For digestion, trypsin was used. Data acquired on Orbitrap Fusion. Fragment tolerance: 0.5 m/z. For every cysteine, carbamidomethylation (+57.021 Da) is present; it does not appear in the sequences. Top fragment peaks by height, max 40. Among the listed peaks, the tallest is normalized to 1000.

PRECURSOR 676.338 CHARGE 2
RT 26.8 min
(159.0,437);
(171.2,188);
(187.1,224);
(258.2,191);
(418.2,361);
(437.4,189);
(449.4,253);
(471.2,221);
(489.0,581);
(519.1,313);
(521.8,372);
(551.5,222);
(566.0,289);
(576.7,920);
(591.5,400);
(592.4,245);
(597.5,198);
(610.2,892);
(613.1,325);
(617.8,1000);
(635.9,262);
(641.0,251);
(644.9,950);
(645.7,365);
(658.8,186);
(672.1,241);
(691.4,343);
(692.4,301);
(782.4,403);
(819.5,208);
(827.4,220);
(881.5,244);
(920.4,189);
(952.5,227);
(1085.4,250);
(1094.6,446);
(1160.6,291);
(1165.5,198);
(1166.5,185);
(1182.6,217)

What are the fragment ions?
mz,ion
159.0,a2
187.1,b2
258.2,b3
418.2,y4
691.4,y7
819.5,y8
920.4,y9
1094.6,y11
1165.5,y12

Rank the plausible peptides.
SVASSTQVSSPSSK
Reliability: 0.99

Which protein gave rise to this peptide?
Kinesin-like protein KIN-14B (KIN14B, Q9FKP4), residues 649 to 662 (other genes whose proteins hold it: 5).